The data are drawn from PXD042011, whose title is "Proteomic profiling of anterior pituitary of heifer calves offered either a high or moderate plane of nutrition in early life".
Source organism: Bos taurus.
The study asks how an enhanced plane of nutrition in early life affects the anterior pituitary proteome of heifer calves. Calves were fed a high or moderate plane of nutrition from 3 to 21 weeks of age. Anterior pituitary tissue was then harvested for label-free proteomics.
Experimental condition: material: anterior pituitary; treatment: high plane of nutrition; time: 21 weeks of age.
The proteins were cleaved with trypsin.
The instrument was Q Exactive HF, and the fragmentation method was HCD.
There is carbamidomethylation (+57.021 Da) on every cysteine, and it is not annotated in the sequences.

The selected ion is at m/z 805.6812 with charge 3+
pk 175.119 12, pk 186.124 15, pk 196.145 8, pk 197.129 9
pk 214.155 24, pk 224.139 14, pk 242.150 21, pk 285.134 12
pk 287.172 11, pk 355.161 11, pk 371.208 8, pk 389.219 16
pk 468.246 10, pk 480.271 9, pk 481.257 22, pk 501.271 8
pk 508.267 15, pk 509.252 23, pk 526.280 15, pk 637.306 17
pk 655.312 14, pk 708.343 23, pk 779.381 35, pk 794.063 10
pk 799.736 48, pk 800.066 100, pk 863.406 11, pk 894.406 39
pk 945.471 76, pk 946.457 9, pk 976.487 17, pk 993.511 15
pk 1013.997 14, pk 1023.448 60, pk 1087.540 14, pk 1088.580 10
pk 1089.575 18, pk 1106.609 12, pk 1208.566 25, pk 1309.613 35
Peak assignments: 501.27 is y5
Suggested sequence: GISCMNTTVSESPFQCDPDAAK
Probability correct: 0.60
Close rivals: nothing close
Apparently also in the isolation window: QLFHPEQLITGKEDAANNYAR (3+, m/z 805.74): 175.12 is y1; 242.15 is b2; 389.22 is b3; 526.28 is b4; 637.31 is y5; 708.34 is y6; 779.38 is y7; 894.41 is y8; 993.51 is b8; 1023.45 is y9; 1208.57 is y11; 1309.61 is y12